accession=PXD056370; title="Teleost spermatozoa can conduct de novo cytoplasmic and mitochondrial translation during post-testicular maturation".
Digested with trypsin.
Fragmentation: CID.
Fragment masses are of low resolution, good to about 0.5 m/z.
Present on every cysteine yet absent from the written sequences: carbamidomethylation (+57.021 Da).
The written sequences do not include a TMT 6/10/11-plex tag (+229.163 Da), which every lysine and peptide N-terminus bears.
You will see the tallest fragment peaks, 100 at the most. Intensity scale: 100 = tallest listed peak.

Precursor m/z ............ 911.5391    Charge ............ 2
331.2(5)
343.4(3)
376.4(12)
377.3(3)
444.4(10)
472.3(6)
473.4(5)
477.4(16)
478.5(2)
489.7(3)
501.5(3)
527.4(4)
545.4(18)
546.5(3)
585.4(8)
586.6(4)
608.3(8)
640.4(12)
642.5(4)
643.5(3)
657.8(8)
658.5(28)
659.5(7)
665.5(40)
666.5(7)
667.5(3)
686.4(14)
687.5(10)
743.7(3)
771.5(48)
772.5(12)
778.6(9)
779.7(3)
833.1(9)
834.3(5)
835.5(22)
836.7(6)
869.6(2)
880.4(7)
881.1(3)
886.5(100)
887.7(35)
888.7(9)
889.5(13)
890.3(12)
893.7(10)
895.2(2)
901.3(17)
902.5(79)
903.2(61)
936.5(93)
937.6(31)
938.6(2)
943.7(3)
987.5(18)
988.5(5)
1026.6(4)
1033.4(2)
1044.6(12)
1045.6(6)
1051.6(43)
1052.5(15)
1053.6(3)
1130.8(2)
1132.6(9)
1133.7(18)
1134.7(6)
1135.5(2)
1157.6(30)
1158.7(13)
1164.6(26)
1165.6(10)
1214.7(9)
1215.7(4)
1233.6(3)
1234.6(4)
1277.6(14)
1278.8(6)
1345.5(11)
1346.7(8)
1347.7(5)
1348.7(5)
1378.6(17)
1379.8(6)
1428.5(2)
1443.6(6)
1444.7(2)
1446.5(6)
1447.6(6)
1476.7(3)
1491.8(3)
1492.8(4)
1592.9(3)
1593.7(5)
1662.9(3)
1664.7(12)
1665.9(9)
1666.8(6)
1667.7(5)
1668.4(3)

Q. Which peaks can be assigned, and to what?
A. 376.4 [y1], 477.4 [y2], 608.3 [y3], 665.5 [y4], 778.6 [y5], 835.5 [y6], 936.5 [y7], 1051.6 [y8], 1164.6 [y9], 1277.6 [y10], 1378.6 [y11], 1491.8 [y12], 331.2 [b1], 444.4 [b2], 545.4 [b3], 658.5 [b4], 771.5 [b5], 886.5 [b6], 987.5 [b7], 1044.6 [b8], 1157.6 [b9], 1214.7 [b10], 527.4 [b3-H2O], 640.4 [b4-H2O], 1026.6 [b8-H2O], 902.5 [parent-H2O++], 377.3 [y1 M+1], 478.5 [y2 M+1], 546.5 [b3 M+1], 659.5 [b4 M+1], 666.5 [y4 M+1], 772.5 [b5 M+1], 779.7 [y5 M+1], 836.7 [y6 M+1], 887.7 [b6 M+1], 937.6 [y7 M+1], 988.5 [b7 M+1], 1045.6 [b8 M+1], 1052.5 [y8 M+1], 1158.7 [b9 M+1], 1165.6 [y9 M+1], 1215.7 [b10 M+1], 1278.8 [y10 M+1], 1379.8 [y11 M+1]

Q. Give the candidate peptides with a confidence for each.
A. TLTLIDTGIGMTK, almost certain, 99%

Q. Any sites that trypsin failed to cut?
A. No site was missed.

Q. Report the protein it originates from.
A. Heat shock protein 90, alpha (cytosolic), class B member 1 (HSP90AB1, A0A671UEE4), residues 135 to 147 (not unique: other genes encoding it, 3).